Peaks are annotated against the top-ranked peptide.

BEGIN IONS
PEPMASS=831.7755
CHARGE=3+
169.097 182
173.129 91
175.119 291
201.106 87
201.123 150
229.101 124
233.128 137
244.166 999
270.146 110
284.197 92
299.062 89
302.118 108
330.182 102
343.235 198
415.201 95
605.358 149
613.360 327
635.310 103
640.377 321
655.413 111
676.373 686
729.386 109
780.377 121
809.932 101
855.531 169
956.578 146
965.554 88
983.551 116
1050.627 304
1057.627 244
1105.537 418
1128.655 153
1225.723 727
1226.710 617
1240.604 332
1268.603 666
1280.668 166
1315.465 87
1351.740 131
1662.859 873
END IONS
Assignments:
169.097: int. PA
173.129: int. SL-CO
201.106: int. PM-CO
201.123: int. SL
229.101: int. PM
244.166: y2
270.146: int. PAT
343.235: y3
613.360: y12^2
655.413: y6
855.531: y8
956.578: y9
1057.627: y10
1105.537: b9
1128.655: y11
1225.723: y12
1240.604: a10
1268.603: b10
Hits:
1. LPDYKPYPMYPATTSLVNVVPK (0.90)
Mods: none
Elemental formula: C118H181N25O32S
Monoisotopic mass: 2492.3025 Da
Intensity explained: 52%
Bond coverage: 9 of 21
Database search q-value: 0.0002

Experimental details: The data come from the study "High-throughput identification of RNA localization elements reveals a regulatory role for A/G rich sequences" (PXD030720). The sample was obtained from Mus musculus. The sample: material: RNA pull-down eluate from differentiated neuronal cell lysate; extract: desthiobiotinylated RNA affinity purification. The digesting enzyme was trypsin. The instrument used was Q Exactive HF. Fragments with a clear isotope pattern were recalculated as singly charged ions.